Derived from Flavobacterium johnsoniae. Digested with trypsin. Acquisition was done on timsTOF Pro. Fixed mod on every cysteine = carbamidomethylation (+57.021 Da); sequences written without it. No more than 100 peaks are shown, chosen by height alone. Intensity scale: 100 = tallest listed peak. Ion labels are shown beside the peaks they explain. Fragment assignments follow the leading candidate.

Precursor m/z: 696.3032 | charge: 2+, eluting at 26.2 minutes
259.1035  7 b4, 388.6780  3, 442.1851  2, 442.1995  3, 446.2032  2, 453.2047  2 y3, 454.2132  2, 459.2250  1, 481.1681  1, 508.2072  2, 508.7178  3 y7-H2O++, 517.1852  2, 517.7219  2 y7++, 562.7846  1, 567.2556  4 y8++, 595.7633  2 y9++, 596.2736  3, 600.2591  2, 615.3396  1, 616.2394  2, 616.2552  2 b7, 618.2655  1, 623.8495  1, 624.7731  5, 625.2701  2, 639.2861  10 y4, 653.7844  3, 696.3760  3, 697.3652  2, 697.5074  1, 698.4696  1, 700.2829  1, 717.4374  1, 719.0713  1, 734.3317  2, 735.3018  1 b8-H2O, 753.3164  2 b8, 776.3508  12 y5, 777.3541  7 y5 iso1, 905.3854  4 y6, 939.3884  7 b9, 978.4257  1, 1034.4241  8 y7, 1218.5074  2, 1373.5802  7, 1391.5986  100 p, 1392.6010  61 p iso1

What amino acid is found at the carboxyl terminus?
R (arginine).

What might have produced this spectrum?
1. SGGGVEEHWYDR	confident

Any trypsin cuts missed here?
No.

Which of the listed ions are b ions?
b4, b7, b8 and b9.

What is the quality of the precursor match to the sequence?
With a calculated m/z of 696.3024, the error comes to +1.2 ppm.